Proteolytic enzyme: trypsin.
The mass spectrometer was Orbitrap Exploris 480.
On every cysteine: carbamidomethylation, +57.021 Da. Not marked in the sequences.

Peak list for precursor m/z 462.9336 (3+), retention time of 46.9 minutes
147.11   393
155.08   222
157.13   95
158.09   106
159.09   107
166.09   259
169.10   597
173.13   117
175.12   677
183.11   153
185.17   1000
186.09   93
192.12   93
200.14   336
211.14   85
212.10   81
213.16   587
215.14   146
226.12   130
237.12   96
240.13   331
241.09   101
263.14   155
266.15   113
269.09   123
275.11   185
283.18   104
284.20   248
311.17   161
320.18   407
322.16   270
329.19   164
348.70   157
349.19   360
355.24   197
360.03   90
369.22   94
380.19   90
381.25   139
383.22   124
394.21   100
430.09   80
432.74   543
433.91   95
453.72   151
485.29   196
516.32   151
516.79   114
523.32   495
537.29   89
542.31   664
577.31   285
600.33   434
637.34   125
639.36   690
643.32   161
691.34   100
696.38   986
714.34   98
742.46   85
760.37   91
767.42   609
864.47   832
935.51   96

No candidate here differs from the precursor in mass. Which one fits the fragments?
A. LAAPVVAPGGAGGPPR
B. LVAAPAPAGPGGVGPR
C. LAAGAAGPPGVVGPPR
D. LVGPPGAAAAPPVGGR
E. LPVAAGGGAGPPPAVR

It is B, LVAAPAPAGPGGVGPR. Matching b and y ions: 3 for A, 17 for B, 2 for C, 3 for D and 4 for E.

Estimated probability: 99%
Ions assigned:
mz,ion
185.17,a2+
696.38,y8+
864.47,y10+
639.36,y7+
175.12,y1+
542.31,y6+
767.42,y9+
169.10,internal AP
213.16,b2+
432.74,y10++
523.32,b6+
320.18,y7++
240.13,internal AAP
284.20,b3+
155.08,internal GP
355.24,b4+
485.29,y5+
329.19,y3+
311.17,internal AAPA
348.70,y8++
263.14,y6-NH3++
226.12,internal PAG
516.79,y12++
266.15,internal PAP
158.09,y1-NH3+
394.21,internal PAPAG
935.51,y11+
380.19,internal PAGPG
212.10,internal GPG